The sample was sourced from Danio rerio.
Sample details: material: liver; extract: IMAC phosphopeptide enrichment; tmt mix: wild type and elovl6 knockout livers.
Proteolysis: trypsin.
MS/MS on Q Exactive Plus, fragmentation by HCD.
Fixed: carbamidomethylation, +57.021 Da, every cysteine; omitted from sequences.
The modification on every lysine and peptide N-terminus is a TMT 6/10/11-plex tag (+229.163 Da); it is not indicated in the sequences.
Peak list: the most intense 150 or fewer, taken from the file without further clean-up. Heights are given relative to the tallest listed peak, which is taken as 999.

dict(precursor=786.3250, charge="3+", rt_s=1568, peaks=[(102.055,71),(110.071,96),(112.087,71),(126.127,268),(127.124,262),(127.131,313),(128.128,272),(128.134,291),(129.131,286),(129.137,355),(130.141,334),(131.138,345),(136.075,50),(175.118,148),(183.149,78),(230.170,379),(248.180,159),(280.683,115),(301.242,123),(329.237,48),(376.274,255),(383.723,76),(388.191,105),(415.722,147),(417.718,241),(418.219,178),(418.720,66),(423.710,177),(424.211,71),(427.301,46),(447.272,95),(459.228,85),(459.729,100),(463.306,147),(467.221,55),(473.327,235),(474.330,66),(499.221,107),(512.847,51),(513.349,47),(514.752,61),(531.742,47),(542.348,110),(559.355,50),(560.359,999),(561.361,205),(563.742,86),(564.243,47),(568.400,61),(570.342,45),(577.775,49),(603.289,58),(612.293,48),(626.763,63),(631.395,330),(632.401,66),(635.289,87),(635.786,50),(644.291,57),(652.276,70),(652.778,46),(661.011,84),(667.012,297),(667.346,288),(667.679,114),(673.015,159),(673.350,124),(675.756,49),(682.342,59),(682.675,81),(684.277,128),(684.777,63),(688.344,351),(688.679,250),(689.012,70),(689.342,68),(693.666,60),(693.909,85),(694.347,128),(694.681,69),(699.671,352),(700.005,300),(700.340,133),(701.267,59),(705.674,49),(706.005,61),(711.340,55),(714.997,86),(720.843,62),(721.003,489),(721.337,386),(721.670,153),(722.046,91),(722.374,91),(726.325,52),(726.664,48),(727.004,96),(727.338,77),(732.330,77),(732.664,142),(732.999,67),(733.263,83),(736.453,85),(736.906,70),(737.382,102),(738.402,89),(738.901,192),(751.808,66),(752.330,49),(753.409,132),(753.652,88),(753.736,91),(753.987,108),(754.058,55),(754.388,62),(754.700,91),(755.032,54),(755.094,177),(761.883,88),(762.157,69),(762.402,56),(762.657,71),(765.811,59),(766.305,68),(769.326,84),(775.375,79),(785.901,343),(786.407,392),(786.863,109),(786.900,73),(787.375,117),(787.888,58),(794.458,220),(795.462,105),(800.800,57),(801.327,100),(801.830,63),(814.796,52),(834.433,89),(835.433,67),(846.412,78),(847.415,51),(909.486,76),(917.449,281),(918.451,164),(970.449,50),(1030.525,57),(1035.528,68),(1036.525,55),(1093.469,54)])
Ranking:
1. VM[Oxidation]RS[Phospho]ES[Phospho]EGS[Phospho]DYAPSK (95%)
Molecular formula: C83[13C]8H150N21[15N]2O41P3S
Calculated mass: 2355.9502 Da
Precursor mass error: +1.2 ppm
Backbone bonds with an ion: 7 of 14
Organism: Danio rerio
Order not shown by the fragments: M2-S9
Peak annotations:
mz,ion
376.274,y1
463.306,y2
560.359,y3
280.683,y3^2
631.395,y4
794.458,y5
909.486,y6
329.237,b1
542.348,y3-18
1035.528,y8-98
415.722,b5-98^2
499.221,b6-98^2
563.742,b7-98^2
675.756,b9-98^2
733.263,b10-98^2
814.796,b11-98^2
301.242,a1
102.055,immonium E
112.087,immonium R-17
136.075,immonium Y
230.170,tag ion
126.127,tag reporter
127.124,tag reporter
127.131,tag reporter
128.128,tag reporter
128.134,tag reporter
129.131,tag reporter
129.137,tag reporter
130.141,tag reporter
131.138,tag reporter
561.361,y3 iso1
564.243,b7-98^2 iso1
632.401,y4 iso1
795.462,y5 iso1
1036.525,y8-98 iso1